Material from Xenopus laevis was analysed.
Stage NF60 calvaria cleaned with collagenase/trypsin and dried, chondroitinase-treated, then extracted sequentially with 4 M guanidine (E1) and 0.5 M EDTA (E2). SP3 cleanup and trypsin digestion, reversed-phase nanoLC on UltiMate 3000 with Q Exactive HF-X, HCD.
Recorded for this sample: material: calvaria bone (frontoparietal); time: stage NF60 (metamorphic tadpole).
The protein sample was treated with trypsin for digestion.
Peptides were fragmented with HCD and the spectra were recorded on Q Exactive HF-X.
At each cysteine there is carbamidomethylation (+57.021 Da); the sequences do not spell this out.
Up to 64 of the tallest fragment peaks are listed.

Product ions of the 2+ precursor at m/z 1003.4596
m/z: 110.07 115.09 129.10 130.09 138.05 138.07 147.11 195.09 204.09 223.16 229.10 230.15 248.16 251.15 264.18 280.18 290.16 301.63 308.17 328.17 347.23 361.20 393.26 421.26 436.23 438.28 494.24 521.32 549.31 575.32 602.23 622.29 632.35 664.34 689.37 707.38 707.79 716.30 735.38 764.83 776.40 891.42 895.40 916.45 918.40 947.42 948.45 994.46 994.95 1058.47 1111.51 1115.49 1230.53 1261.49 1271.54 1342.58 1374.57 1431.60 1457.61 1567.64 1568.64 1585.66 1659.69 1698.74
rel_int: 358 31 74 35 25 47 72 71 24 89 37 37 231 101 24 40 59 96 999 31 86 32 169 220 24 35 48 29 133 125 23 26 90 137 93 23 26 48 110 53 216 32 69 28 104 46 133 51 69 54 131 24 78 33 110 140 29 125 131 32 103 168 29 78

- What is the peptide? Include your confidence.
  1. LGHIQDACYGDSGGPMVTK (very strong, 99%)

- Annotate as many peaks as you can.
  147.11 -> y1 | 248.16 -> y2 | 347.23 -> y3 | 575.32 -> y5 | 632.35 -> y6 | 689.37 -> y7 | 776.40 -> y8 | 891.42 -> y9 | 948.45 -> y10 | 1111.51 -> y11 | 1271.54 -> y12 | 1342.58 -> y13 | 1457.61 -> y14 | 1585.66 -> y15 | 1698.74 -> y16 | 918.40 -> y17++ | 308.17 -> b3 | 421.26 -> b4 | 549.31 -> b5 | 664.34 -> b6 | 735.38 -> b7 | 895.40 -> b8 | 1058.47 -> b9 | 1115.49 -> b10 | 1230.53 -> b11 | 1374.57 -> b13 | 1431.60 -> b14 | 716.30 -> b14++ | 764.83 -> b15++ | 1659.69 -> b16 | 129.10 -> y1-H2O | 130.09 -> y1-NH3 | 230.15 -> y2-H2O | 1567.64 -> y15-H2O | 1568.64 -> y15-NH3 | 290.16 -> b3-H2O | 707.79 -> b14-NH3++ | 280.18 -> a3 | 393.26 -> a4 | 521.32 -> a5 | 707.38 -> a7 | 994.46 -> precursor-H2O++ | 994.95 -> precursor-NH3++ | 195.09 -> int GH | 223.16 -> int HI-CO | 229.10 -> int PM | 251.15 -> int HI | 328.17 -> int PMV | 436.23 -> int GHIQ | 494.24 -> int HIQD | 110.07 -> Imm-H

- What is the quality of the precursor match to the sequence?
  Theoretical m/z = 1003.4589, thus error = +0.6 ppm.

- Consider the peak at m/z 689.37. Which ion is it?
  m/z 689.37 = y7; the last 7 residues (GGPMVTK), charge 1+.